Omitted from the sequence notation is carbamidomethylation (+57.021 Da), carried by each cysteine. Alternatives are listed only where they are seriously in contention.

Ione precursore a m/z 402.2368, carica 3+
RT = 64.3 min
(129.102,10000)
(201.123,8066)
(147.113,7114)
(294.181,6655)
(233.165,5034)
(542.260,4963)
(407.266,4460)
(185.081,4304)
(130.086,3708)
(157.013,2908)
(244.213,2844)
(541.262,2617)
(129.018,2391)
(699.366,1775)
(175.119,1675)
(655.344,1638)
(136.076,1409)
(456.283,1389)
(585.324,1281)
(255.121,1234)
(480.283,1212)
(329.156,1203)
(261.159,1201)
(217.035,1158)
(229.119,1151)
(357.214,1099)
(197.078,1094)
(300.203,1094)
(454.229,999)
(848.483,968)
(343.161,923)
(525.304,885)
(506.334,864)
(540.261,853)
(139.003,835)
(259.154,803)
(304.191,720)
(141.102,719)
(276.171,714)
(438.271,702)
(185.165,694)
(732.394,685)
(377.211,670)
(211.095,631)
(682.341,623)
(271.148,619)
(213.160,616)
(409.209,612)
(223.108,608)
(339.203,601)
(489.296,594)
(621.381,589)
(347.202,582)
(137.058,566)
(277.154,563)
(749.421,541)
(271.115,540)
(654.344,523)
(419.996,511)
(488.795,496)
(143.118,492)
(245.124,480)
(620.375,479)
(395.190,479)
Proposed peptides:
#1 DLKVENVLFK | 99%
Mods: none
Calculated monoisotopic mass: 1203.6863 Da
Share of listed intensity explained: 59%
Bond coverage: 8 of 9
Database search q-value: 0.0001
Protein's organism: Entamoeba histolytica
Neutral mass: 1203.689 Da
Stretches of unproven order: D1-L2
What each peak is: y1 147.113 | y2 294.181 | y3 407.266 | y4 506.334 | y5 620.375 | y6 749.421 | y7 848.483 | y8^2 488.795 | b2 229.119 | b3 357.214 | b4 456.283 | b5 585.324 | b6 699.366 | y1-H2O 129.102 | y1-NH3 130.086 | y2-H2O 276.171 | y2-NH3 277.154 | y6-NH3 732.394 | y8-NH3^2 480.283 | b3-H2O 339.203 | b4-H2O 438.271 | b6-NH3 682.341 | a2 201.123 | internal VL-CO 185.165 | internal VL 213.160 | internal LF-CO 233.165 | internal LF 261.159 | internal VEN 343.161 | y8^2+i 489.296

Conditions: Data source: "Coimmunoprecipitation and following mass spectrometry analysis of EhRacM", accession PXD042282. Organism of origin: Entamoeba histolytica HM-1:IMSS. enzyme=trypsin. Acquired on Orbitrap Fusion Lumos.